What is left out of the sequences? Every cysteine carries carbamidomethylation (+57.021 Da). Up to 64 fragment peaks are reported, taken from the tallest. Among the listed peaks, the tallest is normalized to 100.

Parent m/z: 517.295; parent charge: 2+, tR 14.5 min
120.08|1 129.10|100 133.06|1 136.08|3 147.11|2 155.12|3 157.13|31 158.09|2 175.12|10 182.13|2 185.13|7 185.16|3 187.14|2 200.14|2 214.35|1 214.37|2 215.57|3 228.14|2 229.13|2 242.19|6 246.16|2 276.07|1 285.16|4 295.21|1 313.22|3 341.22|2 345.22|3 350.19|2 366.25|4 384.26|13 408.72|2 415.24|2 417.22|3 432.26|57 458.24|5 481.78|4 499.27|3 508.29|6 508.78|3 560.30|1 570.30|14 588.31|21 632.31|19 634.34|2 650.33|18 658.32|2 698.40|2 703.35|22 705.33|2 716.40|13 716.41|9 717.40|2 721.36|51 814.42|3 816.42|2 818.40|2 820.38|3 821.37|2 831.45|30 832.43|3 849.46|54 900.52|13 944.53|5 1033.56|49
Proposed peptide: KALM[+15.9949]GGGGKAK
Confidence in the match: 90%
Modified residues: oxidation on M4 | Formula: C43H80N14O13S | Calculated mass: 1032.5750 Da | Intensity explained: 27% | Bonds covered: 4 of 10 | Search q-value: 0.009 | Source protein: Nuclear receptor corepressor 2 (NCOR2, A0A3Q1MCC9) | Taxon: Bos taurus | Observed mass: 1032.575 Da | Stretches of unproven order: K1-A2, M4-K9
Peaks accounted for: {"129.10": "y1-H2O", "147.11": "y1", "182.13": "b2-H2O", "200.14": "b2", "295.21": "b3-H2O", "313.22": "b3", "408.72": "b9^2", "499.27": "b5-H2O", "508.29": "precursor-H2O^2", "508.78": "precursor-NH3^2", "721.36": "y8"}

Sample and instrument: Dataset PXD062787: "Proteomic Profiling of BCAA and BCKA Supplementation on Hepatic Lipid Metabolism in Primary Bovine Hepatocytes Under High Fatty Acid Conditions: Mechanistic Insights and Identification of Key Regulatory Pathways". organism=Bos taurus. Sample details: material: primary hepatocytes; treatment: BCAA supplementation (33% extra valine, leucine, isoleucine); medium: serum-free medium mimicking early postpartum plasma with 1 mM fatty acids; time: 72 h. Proteins were digested with trypsin. MS/MS acquired on Q Exactive.